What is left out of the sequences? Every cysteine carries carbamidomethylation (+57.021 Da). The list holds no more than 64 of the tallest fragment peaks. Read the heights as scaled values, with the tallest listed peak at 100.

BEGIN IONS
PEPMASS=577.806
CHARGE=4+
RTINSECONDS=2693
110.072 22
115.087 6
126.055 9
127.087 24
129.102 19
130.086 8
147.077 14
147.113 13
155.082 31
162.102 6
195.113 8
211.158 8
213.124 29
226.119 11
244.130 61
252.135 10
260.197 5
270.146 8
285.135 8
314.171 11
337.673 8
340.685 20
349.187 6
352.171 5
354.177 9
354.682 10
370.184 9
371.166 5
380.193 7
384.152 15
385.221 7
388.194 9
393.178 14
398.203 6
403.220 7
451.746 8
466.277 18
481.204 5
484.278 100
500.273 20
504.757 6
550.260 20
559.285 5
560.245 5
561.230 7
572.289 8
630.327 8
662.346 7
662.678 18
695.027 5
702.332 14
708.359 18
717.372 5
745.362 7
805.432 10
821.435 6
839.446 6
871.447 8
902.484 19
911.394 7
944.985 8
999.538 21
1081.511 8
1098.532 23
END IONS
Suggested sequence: GAPPPLPQQPNGGPPPPGQPRGPP selected as M+1
Certainty: likely, 80%
Not ruled out: GAPPPLPQQPN(deam)GGPPPPGQPRGPP, unlikely, 5%
Assigned peaks for the first candidate: y2 = 213.124, y10 = 999.538, y10^2 = 500.273, y9 = 902.484, b3 = 226.119, y8 = 805.432, y3-H2O = 252.135, y9^2 = 451.746, y2-H2O = 195.113, y3 = 270.146, y8^2 = 403.220

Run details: The sample material stems from Homo sapiens. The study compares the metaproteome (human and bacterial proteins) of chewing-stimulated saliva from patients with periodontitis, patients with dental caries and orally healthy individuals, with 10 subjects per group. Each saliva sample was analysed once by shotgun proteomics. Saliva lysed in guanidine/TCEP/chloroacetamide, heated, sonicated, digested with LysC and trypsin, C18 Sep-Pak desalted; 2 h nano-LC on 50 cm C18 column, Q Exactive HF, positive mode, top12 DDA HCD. Experimental condition: material: stimulated saliva; extract: LysC and trypsin digest; method: nano-LC C18 reversed phase, Q Exactive HF, top12 DDA HCD. Fragmentation mode: HCD.